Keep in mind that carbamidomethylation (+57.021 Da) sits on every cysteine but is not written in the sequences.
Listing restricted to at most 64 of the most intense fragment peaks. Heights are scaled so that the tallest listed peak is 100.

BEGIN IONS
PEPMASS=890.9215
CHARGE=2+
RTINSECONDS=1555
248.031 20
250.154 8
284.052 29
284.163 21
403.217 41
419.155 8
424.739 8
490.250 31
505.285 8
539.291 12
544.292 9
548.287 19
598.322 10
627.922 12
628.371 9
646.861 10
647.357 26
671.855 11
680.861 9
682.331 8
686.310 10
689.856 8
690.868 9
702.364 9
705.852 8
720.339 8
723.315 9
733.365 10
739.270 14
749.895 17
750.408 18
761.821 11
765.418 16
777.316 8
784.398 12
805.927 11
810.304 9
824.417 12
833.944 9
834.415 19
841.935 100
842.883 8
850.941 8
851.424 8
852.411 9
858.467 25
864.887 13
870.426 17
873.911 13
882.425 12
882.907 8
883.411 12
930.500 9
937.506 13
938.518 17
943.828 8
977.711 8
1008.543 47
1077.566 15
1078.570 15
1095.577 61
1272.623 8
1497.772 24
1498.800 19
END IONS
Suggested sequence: KQS[+79.9663]EADLAETRPDLK, 0.60; else anything else, 0.40
Observed mass: 1779.828 Da
What each peak is:
| m/z | ion |
|---|---|
| 628.371 | y5 |
| 739.270 | b6 |
| 841.935 | precursor-H3PO4 2+ |
| 858.467 | y7 |
| 882.425 | precursor-NH3 2+ |

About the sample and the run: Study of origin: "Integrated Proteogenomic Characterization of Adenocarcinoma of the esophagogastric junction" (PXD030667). Derived from Homo sapiens. The digestion used trypsin. Measured on autoflex.